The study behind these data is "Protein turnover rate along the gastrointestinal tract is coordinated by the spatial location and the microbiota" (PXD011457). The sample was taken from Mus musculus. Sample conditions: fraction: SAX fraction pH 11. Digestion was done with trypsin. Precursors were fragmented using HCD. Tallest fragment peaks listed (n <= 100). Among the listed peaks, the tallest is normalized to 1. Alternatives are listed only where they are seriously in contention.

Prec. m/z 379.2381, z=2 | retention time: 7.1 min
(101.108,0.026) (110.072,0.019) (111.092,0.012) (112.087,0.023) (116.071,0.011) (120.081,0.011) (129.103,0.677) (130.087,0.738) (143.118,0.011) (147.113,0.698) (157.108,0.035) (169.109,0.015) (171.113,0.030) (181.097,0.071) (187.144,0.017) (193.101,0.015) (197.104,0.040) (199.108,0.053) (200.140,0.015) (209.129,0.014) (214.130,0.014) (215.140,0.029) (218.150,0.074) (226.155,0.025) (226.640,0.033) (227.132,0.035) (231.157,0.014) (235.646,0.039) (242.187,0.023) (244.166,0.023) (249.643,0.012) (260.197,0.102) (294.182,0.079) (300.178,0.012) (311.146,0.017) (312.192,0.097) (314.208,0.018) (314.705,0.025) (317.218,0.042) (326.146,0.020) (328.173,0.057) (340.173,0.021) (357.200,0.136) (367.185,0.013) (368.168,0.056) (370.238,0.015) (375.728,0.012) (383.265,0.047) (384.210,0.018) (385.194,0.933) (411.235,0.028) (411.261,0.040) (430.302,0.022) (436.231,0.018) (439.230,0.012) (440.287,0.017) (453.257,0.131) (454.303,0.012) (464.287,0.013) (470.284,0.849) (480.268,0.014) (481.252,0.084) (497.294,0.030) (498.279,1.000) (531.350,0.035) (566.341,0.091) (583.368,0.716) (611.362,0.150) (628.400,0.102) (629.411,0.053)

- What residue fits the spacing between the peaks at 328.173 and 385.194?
  A residue mass of 57.021, that of glycine (G), matches the observed gap of 57.021.

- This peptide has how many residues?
  7 amino acid residues.

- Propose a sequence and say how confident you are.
  RGNGLIK (0.98)

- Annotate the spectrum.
  immonium K	101.108
immonium R-NH3	112.087
y1-H2O	129.103
y1-NH3	130.087
int. GL-CO	143.118
y1	147.113
int. GL	171.113
b4^2	193.101
b2-NH3	197.104
b2	214.130
y2-H2O	242.187
b5^2	249.643
y2	260.197
a3	300.178
b3-NH3	311.146
b3	328.173
a4	357.200
b4-H2O	367.185
b4-NH3	368.168
b4	385.194
y4	430.302
a5	470.284
b5-H2O	480.268
b5-NH3	481.252
b5	498.279
a6	583.368
b6	611.362
Probably co-isolated: KPTLVAK, charge 2, m/z 378.75; its peaks: y2 218.150, b2 226.155, y3 317.218, b4 440.287, y5 531.350, y6 628.400